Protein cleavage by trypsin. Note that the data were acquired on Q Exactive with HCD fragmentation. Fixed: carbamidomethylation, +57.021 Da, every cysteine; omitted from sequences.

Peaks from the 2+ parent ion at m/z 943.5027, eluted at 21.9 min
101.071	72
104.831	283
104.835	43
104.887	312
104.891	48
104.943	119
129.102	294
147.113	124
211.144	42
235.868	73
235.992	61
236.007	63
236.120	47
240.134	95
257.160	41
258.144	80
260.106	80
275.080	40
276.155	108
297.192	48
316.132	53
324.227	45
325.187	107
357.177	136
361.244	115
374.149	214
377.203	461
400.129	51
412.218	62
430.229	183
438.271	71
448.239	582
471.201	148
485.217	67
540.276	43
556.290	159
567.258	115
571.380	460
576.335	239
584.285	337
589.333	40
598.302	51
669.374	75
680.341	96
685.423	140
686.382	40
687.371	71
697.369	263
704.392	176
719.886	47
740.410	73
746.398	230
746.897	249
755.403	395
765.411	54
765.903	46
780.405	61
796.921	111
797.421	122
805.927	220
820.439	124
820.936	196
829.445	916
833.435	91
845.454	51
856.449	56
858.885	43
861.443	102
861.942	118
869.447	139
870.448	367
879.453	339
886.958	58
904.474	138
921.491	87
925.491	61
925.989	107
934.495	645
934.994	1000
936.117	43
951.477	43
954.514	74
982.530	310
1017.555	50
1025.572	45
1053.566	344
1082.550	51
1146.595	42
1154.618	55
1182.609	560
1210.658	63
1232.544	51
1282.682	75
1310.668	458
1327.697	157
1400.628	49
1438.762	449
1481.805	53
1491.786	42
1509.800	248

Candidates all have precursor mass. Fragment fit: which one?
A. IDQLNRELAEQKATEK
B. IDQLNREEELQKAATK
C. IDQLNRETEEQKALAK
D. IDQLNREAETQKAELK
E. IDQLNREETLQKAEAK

Which one? A, IDQLNRELAEQKATEK. Count the b and y ions that match: 26 for A, 10 for B, 10 for C, 10 for D and 10 for E.

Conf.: 99%
Peak assignments: immonium Q (101.07) | y_1-H2O (129.10) | y_1 (147.11) | int. QK (257.16) | y_2-H2O (258.14) | y_2 (276.16) | b_3 (357.18) | y_3 (377.20) | y_4-H2O (430.23) | y_4 (448.24) | y_5 (576.34) | y_6-H2O (686.38) | y_6-NH3 (687.37) | y_6 (704.39) | b_12++ (719.89) | b_6 (740.41) | b_13-H2O++ (746.40) | b_13-NH3++ (746.90) | b_13++ (755.40) | y_13++ (765.41) | b_14-H2O++ (796.92) | b_14-NH3++ (797.42) | b_14++ (805.93) | y_14-H2O++ (820.44) | y_14-NH3++ (820.94) | y_14++ (829.45) | y_7 (833.44) | b_15-H2O++ (861.44) | b_15-NH3++ (861.94) | b_7 (869.45) | b_15++ (870.45) | y_15++ (886.96) | y_8 (904.47) | prec-H2O++ (934.50) | prec-NH3++ (934.99) | b_8 (982.53) | y_9 (1017.56) | a_9 (1025.57) | b_9 (1053.57) | y_10 (1146.60) | a_10 (1154.62) | b_10 (1182.61) | b_11 (1310.67) | b_12 (1438.76) | a_13 (1481.81) | b_13-H2O (1491.79) | b_13 (1509.80)